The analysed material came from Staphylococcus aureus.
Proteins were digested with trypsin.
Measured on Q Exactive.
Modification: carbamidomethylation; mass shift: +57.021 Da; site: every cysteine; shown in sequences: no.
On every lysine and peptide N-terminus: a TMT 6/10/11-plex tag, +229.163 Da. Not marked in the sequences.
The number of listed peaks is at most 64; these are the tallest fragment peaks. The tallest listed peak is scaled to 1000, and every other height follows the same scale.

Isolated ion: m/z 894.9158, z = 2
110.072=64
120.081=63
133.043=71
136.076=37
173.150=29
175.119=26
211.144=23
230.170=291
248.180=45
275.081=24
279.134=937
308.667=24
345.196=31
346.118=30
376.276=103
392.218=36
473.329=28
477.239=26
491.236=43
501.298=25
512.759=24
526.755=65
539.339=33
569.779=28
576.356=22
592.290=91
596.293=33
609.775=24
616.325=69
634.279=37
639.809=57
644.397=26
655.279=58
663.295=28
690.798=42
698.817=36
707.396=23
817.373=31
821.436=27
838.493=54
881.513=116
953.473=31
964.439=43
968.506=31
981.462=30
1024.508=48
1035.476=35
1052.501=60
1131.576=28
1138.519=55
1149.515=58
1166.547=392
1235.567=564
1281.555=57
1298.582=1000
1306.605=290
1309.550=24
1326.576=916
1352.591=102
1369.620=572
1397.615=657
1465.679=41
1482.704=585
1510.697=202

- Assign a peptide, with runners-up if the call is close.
  DRDMSFANCALPY
Estimated confidence: 99%
Lower-ranked matches: none

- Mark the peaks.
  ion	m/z
immonium F	120.081
immonium C(cam)	133.043
immonium Y	136.076
internal LP	211.144
cleaved tag	230.170
internal NC	275.081
y2	279.134
b1	345.196
internal ANC	346.118
y3	392.218
b6 2+	491.236
b2	501.298
b7 2+	526.755
b3	616.325
b9-NH3 2+	655.279
b10-NH3 2+	690.798
b5-NH3	817.373
a6	953.473
b6-NH3	964.439
b6	981.462
a7	1024.508
b7-NH3	1035.476
b7	1052.501
b8-NH3	1149.515
b8	1166.547
a9	1298.582
b9-NH3	1309.550
b9	1326.576
a10	1369.620
b10	1397.615
a11	1482.704
b11	1510.697

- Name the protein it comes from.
  Coenzyme A disulfide reductase (cdr, Q99VC0), residues 35 to 47.

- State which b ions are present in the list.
  b1, b2, b3, b6, b7, b8, b9, b10 and b11.

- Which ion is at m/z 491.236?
  m/z 491.236 corresponds to b6 2+, i.e. the first 6 residues (DRDMSF), charge 2+.